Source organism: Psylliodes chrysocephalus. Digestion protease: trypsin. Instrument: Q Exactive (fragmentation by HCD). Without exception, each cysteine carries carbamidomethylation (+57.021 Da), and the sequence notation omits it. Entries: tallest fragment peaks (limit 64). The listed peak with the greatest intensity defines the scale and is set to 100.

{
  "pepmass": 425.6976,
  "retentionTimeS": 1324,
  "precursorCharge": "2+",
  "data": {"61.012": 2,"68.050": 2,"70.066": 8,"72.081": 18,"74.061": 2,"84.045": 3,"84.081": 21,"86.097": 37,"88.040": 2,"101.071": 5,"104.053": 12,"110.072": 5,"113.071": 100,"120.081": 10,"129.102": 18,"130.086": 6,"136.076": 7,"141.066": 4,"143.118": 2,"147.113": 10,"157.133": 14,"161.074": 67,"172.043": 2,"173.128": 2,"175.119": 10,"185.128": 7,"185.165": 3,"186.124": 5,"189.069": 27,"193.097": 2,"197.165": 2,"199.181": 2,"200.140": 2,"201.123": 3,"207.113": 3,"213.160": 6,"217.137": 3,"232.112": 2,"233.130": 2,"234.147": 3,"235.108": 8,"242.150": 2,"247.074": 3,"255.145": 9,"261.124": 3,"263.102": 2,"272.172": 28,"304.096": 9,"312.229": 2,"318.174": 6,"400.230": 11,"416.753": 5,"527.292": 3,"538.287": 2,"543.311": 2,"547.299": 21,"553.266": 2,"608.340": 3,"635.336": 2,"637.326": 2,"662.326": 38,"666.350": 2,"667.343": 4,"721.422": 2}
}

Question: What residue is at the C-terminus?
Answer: R (arginine).

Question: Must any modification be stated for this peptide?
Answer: None to report.

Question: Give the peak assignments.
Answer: [(161.074, "a_2+"), (662.326, "y_5+"), (272.172, "y_2+"), (189.069, "b_2+"), (547.299, "y_4+"), (104.053, "imm M"), (400.230, "y_3+"), (120.081, "imm F"), (175.119, "y_1+"), (255.145, "y_2-NH3+"), (304.096, "b_3+"), (70.066, "imm P"), (235.108, "DF-CO internal"), (101.071, "imm Q"), (84.045, "imm Q-NH3"), (247.074, "MD internal"), (88.040, "imm D"), (263.102, "DF internal")]

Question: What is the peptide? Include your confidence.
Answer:
1. GMDFQPR - 0.98

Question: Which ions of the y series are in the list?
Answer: y1, y2, y3, y4 and y5.

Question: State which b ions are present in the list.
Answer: b2 and b3.

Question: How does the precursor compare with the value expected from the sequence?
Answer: We calculate m/z 425.6974, so the error is +0.4 ppm.